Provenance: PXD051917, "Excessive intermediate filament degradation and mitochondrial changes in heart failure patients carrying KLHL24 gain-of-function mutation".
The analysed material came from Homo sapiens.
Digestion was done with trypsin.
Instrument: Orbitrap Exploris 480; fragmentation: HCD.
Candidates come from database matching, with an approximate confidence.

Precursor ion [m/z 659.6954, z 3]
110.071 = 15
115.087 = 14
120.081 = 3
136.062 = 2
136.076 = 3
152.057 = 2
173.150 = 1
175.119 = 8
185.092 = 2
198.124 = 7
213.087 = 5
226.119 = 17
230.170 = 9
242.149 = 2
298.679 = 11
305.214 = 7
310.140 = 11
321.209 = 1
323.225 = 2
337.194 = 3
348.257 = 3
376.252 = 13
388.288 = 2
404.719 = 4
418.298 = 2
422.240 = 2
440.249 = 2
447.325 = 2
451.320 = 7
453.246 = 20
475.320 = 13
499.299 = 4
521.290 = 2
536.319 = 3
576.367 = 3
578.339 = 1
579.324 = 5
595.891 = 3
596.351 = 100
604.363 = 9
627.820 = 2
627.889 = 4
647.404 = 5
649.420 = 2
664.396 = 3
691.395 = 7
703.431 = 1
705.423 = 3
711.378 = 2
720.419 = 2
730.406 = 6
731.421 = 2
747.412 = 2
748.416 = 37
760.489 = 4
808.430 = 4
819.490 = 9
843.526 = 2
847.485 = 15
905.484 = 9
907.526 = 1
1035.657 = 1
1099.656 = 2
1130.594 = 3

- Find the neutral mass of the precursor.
  1976.064 Da. Working: subtract the proton mass 1.00728 from the m/z, then multiply by 3.

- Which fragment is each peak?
  y1 at 175.119 | y4 at 499.299 | y5 at 596.351 | y5(2+) at 298.679 | y6 at 711.378 | y7 at 808.430 | y7(2+) at 404.719 | y8 at 905.484 | y8(2+) at 453.246 | y10 at 1130.594 | b1 at 376.252 | b2 at 475.320 | b3 at 604.363 | b4 at 691.395 | b5 at 748.416 | b6 at 847.485 | y5-NH3 at 579.324 | b5-H2O at 730.406 | a1 at 348.257 | a2 at 447.325 | a3 at 576.367 | a5 at 720.419 | a6 at 819.490 | int. PD-CO at 185.092 | int. PQ-CO at 198.124 | int. PD at 213.087 | int. PQ at 226.119 | int. PPD at 310.140 | int. VPQP at 422.240 | intact tag at 305.214

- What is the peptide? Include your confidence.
  * (tmtpro)-AVESGVPQPPDPPVQR | very high, 99%